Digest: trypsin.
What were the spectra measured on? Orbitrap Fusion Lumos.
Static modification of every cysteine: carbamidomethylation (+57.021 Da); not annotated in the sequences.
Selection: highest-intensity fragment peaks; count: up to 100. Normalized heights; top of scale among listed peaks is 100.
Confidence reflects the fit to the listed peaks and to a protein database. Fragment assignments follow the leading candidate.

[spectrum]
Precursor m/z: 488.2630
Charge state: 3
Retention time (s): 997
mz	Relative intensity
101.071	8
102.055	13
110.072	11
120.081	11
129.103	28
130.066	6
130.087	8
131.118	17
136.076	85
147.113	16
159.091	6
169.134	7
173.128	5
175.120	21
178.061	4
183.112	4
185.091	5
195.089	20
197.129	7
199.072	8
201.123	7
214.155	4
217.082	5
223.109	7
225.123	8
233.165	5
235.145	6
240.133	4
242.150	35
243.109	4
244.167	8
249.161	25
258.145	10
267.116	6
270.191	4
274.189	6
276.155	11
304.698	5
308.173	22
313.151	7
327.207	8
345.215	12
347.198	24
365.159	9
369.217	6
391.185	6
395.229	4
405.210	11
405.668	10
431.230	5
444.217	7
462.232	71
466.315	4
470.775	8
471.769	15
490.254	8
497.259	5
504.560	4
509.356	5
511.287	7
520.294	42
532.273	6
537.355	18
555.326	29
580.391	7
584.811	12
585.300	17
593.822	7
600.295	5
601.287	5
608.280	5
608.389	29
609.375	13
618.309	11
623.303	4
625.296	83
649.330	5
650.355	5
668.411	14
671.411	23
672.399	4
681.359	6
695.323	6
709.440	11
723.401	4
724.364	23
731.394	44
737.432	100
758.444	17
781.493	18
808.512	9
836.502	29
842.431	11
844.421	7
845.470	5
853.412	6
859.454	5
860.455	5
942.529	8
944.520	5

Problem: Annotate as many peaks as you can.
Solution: 147.113 [y1 +K], 345.215 [y3 +PT], 671.411 [y6 +PTK], 758.444 [y7 +S], 944.520 [y8 +W], 593.822 [y10++ +QN], 650.355 [y11++ +L], 405.210 [b3 +YLQ], 129.103 [y1-H2O], 130.087 [y1-NH3], 327.207 [y3-H2O], 584.811 [y10-H2O++], 585.300 [y10-NH3++], 249.161 [a2], 101.071 [imm Q], 136.076 [imm Y], 159.091 [imm W]

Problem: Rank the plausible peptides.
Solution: YLQNWSPTKPTK
How sure: 0.99

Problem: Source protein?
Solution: Protein Flattop (CFAP126, Q5VTH2), residues 18 to 29.